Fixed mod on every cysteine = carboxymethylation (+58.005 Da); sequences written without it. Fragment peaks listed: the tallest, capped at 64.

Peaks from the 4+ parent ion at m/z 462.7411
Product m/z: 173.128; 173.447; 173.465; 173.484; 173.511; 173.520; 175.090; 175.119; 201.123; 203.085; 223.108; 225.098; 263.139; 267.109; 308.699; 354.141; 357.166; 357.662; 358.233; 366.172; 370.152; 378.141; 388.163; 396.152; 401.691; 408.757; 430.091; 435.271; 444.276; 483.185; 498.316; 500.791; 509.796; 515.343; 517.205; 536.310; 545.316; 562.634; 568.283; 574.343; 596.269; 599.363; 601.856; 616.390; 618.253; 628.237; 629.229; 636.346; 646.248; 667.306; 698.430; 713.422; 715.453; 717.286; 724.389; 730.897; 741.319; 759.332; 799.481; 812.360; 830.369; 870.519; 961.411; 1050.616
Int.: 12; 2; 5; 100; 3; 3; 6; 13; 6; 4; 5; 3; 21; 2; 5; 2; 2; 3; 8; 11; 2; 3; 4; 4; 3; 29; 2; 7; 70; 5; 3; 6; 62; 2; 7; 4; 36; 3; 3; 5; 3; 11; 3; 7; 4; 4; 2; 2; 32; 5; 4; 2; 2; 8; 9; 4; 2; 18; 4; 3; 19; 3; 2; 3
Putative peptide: YSHEEIAMATVTALRR
Confidence in the match: confident, 99%
Chemical formula: C79H130N24O25S; Calculated mass: 1846.9360 Da; Share of listed intensity explained: 69%; Backbone bonds with an ion: 11 of 15; Observed mass: 1846.935 Da; Order not fixed by the main ion series: Y1-H3, A13-R15
Explained peaks:
* 175.119 = y1
* 515.343 = y4
* 616.390 = y5
* 308.699 = y5²⁺
* 715.453 = y6
* 358.233 = y6²⁺
* 408.757 = y7²⁺
* 444.276 = y8²⁺
* 509.796 = y9²⁺
* 545.316 = y10²⁺
* 601.856 = y11²⁺
* 730.897 = y13²⁺
* 388.163 = b3
* 517.205 = b4
* 646.248 = b5
* 759.332 = b6
* 830.369 = b7
* 961.411 = b8
* 667.306 = b12²⁺
* 498.316 = y4-NH3
* 599.363 = y5-NH3
* 698.430 = y6-NH3
* 799.481 = y7-NH3
* 870.519 = y8-NH3
* 435.271 = y8-H2O²⁺
* 500.791 = y9-H2O²⁺
* 536.310 = y10-H2O²⁺
* 370.152 = b3-H2O
* 628.237 = b5-H2O
* 741.319 = b6-H2O
* 812.360 = b7-H2O
* 223.108 = a2
* 618.253 = a5
* 173.128 = internal-TV-CO
* 175.090 = internal-AM-CO
* 201.123 = internal-TV
* 203.085 = internal-AM
* 225.098 = internal-SH
* 267.109 = internal-HE
* 354.141 = internal-SHE
* 378.141 = internal-HEE-H2O
* 396.152 = internal-HEE
* 483.185 = internal-SHEE

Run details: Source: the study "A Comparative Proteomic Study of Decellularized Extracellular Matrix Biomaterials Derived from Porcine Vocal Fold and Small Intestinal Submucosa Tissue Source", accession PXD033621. The sample was prepared from Sus scrofa. The peptides come from proteins digested with trypsin. Instrument = Orbitrap Fusion.